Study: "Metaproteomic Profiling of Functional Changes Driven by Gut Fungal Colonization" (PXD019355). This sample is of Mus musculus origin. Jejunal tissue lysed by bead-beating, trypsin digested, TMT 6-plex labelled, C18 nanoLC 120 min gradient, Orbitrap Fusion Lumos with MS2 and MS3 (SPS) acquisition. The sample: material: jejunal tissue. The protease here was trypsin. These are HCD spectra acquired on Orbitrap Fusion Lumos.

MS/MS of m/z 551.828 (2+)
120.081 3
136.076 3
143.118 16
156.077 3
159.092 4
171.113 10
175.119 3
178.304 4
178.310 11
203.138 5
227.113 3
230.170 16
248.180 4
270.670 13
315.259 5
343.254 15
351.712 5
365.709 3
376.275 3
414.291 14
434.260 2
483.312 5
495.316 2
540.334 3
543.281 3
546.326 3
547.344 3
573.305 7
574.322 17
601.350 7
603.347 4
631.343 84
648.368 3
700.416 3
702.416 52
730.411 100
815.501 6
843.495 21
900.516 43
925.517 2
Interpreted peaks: 203.138 (y2); 343.254 (b1); 414.291 (b2); 574.322 (b3); 631.343 (b4); 730.411 (b5); 843.495 (b6); 900.516 (b7); 315.259 (a1); 546.326 (a3); 603.347 (a4); 702.416 (a5); 815.501 (a6); 143.118 (int. IG-28); 171.113 (int. IG); 230.170 (cleaved tag)
Possible sequences:
- [TMT6plex]-LAC[Carbamidomethyl]GVIGIA (secure, 99%)
Molecular formula: C46[13C]4H88N11[15N]O13S
Calculated mass: 1101.6419 Da
Backbone bonds with an ion: 7 of 8
Source protein: Superoxide dismutase [Cu-Zn] (Sod1, P08228)
Protein's organism: Mus musculus
Precursor neutral mass: 1101.641 Da
Cleavage: one end was not made by the enzyme
Order not shown by the fragments: I8-A9